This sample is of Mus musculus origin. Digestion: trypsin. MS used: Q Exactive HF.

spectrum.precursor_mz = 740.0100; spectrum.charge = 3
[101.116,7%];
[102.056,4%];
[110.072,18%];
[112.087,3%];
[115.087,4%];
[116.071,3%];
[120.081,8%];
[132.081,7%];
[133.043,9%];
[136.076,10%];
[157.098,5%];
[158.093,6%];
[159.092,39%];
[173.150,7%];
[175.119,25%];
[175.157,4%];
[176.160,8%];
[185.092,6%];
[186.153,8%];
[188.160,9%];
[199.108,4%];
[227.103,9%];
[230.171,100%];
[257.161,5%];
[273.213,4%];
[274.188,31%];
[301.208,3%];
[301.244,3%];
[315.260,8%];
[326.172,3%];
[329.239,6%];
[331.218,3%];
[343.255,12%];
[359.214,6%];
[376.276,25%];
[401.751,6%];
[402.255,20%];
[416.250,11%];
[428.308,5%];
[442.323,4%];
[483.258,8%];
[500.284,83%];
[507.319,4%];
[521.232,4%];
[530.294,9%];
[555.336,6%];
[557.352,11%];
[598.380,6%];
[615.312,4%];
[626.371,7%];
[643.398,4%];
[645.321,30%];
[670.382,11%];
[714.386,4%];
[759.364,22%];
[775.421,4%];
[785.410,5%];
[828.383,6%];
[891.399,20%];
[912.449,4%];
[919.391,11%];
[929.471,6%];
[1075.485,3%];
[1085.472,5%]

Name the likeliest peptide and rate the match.
[+229.1629]-WNDNC[+57.0215]PSWNTVDPEVR
P(correct): 90%
Other contenders: none

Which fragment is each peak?
102.056,imm E
112.087,imm R-NH3
133.043,imm C(cam)
157.098,int PS-CO
158.093,y1-NH3
159.092,imm W
175.119,y1
185.092,int PS
199.108,int PE-CO
227.103,int PE
230.171,tag ion
257.161,y2-NH3
274.188,y2
326.172,int PEV
416.250,b1
483.258,y4-NH3
500.284,y4
530.294,b2
615.312,y5
645.321,b3
714.386,y6
759.364,b4
891.399,a5
912.449,y8-NH3
919.391,b5
929.471,y8
1085.472,b7-H2O